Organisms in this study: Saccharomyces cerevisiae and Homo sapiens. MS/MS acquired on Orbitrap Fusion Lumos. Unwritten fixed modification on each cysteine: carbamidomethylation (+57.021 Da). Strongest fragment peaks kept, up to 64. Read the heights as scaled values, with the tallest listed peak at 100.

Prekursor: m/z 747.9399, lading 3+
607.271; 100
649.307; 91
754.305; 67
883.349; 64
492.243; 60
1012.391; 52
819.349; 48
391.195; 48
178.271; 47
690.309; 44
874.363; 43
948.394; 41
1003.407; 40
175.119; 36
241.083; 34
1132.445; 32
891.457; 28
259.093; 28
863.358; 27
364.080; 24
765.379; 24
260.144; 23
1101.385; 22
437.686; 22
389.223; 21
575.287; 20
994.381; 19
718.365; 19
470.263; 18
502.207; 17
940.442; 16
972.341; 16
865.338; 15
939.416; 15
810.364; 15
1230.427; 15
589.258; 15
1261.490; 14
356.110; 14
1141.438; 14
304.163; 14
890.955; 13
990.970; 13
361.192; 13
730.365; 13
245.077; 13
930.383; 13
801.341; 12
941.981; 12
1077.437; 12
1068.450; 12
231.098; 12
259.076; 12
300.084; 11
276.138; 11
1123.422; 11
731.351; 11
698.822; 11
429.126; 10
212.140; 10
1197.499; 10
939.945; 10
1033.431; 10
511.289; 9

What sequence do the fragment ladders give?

The precursor ion at m/z 747.9399 carries charge 3+, so its neutral mass is 2240.798 Da.

In the y series, reading runs from the C-terminus and begins at water plus a proton (19.018):
y1 175.119: +156.101 = R
y2 304.163: +129.044 = E
y3 391.195: +87.032 = S
y4 492.243: +101.048 = T
y5 607.271: +115.028 = D
y6 754.305: +147.034 = M(+15.99)
y7 883.349: +129.044 = E
y8 1012.391: +129.042 = E
y9 1141.438: +129.047 = E
Whole peptide (MH+) minus the last y ion: 1100.37 = residues left unassigned

The b series goes from the N-terminus, and its starting value is a proton (1.007):
b2 276.138: +275.131 = a gap that could be F + Q, or K + M(+15.99)
b3 389.223: +113.085 = L/I
b ion 575.287: +186.064 = a gap that could be W, or A + D, or E + G
b ion 690.309: +115.022 = D
b ion 972.341: +282.032 = residues left unassigned
b ion 1101.385: +129.044 = E
b ion 1230.427: +129.042 = E

Result: {275.131}L{186.064}D{282.032}EEEEM(+15.99)DTSER, incomplete where a mass is shown. Read L as L or I.

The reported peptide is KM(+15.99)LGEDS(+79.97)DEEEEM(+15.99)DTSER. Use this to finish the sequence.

The gap of 275.131 is KM(+15.99), calculated 275.130.
The gap of 186.064 is GE, calculated 186.064.
The gap of 282.032 is S(+79.97)D, calculated 282.025.
Calculated mass 2240.797 Da; observed 2240.798 Da.

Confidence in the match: confident, 99%
Peak identities: [(175.119, "y1"), (304.163, "y2"), (391.195, "y3"), (492.243, "y4"), (607.271, "y5"), (754.305, "y6"), (883.349, "y7"), (1012.391, "y8"), (1141.438, "y9"), (276.138, "b2"), (389.223, "b3"), (575.287, "b5"), (690.309, "b6"), (972.341, "b8"), (1101.385, "b9"), (1230.427, "b10"), (589.258, "y5-H2O"), (819.349, "y7-CH4SO"), (865.338, "y7-H2O"), (948.394, "y8-CH4SO"), (994.381, "y8-H2O"), (1077.437, "y9-CH4SO"), (1123.422, "y9-H2O"), (212.140, "b2-CH4SO"), (511.289, "b5-CH4SO"), (874.363, "b8-H3PO4"), (437.686, "b8-H3PO4^2+"), (1003.407, "b9-H3PO4"), (502.207, "b9-H3PO4^2+"), (1132.445, "b10-H3PO4"), (1261.490, "b11-H3PO4"), (231.098, "internal EE-CO"), (241.083, "internal EE-H2O"), (245.077, "internal ED"), (259.093, "internal EE")]